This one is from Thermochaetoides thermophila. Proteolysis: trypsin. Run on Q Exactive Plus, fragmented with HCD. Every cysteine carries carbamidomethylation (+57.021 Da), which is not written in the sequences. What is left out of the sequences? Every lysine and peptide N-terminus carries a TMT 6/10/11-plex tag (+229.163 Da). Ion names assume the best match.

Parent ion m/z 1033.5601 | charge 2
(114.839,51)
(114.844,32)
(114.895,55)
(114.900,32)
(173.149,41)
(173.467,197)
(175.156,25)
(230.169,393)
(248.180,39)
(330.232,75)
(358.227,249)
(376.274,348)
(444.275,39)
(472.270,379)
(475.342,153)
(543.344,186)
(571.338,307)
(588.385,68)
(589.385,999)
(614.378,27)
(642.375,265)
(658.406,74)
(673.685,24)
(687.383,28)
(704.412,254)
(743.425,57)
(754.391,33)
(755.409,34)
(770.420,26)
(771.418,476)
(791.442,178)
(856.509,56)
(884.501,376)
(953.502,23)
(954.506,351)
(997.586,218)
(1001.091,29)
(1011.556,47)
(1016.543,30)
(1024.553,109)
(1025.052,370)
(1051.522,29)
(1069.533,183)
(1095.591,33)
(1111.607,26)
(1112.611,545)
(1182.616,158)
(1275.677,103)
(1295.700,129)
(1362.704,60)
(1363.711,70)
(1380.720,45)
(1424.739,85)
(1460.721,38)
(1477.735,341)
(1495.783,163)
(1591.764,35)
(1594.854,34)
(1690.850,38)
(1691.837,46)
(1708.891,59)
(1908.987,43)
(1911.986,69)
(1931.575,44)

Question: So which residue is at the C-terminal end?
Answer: Lysine [K].

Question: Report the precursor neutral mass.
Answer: 2065.106 Da, obtained as 2 × (m/z − 1.00728).

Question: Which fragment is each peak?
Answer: y1 +K 376.274, y2 +V 475.342, y3 +N 589.385, y4 +N[+0.9840] 704.412, y5 +S 791.442, y6 +Y 954.506, y7 +D 1069.533, y8 +L 1182.616, y9 +L 1295.700, y10 +E 1424.739, y11 +A 1495.783, y12 +V 1594.854, y13 +N 1708.891, b1 +Q 358.227, b2 +N 472.270, b3 +V 571.338, b4 +A 642.375, b5 +E 771.418, b6 +L 884.501, b7 +L 997.586, b8 +D 1112.611, b9 +Y 1275.677, b10 +S 1362.704, b11 +N[+0.9840] 1477.735, b12 +N 1591.764, b13 +V 1690.850, y4-NH3 687.383, y7-H2O 1051.522, b5-NH3 754.391, b8-NH3 1095.591, a1 330.232, a2 444.275, a3 543.344, a4 614.378, a5 743.425, a6 856.509, precursor-H2O^2+ 1024.553, precursor-NH3^2+ 1025.052, intact tag 230.169, b10 isotope 1363.711

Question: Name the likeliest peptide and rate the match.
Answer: QNVAELLDYSN[+0.9840]NVK - 99%

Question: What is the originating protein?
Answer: Ribosomal protein (CTHT_0023560, G0S4Z9, Chaetomium thermophilum), residues 11 to 24.

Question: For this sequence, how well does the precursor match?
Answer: Error -2.0 ppm vs. calculated m/z 1033.5621.

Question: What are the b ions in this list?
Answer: b1, b2, b3, b4, b5, b6, b7, b8, b9, b10, b11, b12 and b13.

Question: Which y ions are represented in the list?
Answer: y1, y2, y3, y4, y5, y6, y7, y8, y9, y10, y11, y12 and y13.